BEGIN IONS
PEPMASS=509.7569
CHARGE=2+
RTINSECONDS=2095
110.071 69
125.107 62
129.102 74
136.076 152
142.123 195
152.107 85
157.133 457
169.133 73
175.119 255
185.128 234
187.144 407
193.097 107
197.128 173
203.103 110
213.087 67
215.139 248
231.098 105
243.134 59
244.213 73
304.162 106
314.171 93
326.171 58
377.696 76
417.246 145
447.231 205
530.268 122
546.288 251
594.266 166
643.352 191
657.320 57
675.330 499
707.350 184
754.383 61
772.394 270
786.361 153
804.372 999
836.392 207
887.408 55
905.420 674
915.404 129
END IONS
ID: LTEEEIER (almost certain)
Cleavages seen: 7 of 7; Protein: Endoplasmic reticulum chaperone BIP (EHI_199590, C4M770); Taxon: Entamoeba histolytica
Matched peaks: 175.12 [y1], 304.16 [y2], 417.25 [y3], 546.29 [y4], 675.33 [y5], 804.37 [y6], 905.42 [y7], 215.14 [b2], 657.32 [y5-18], 786.36 [y6-18], 887.41 [y7-18], 197.13 [b2-18], 326.17 [b3-18], 187.14 [a2], 203.10 [internal-TE-28], 213.09 [internal-TE-18], 231.10 [internal-TE], 243.13 [internal-EI]

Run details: The sample analysed here came from Entamoeba histolytica HM-1:IMSS. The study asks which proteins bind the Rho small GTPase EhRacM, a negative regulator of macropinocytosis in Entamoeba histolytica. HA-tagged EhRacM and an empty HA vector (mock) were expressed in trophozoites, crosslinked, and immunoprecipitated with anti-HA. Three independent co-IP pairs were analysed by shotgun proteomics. The sample: strain: HM-1:IMSS; material: trophozoites; genotype: HA-EhRacM overexpression; treatment: DSP crosslinking; medium: BIS medium; extract: anti-HA co-immunoprecipitation eluate. Proteins were cut into peptides with trypsin. The peptides were measured on Orbitrap Fusion Lumos.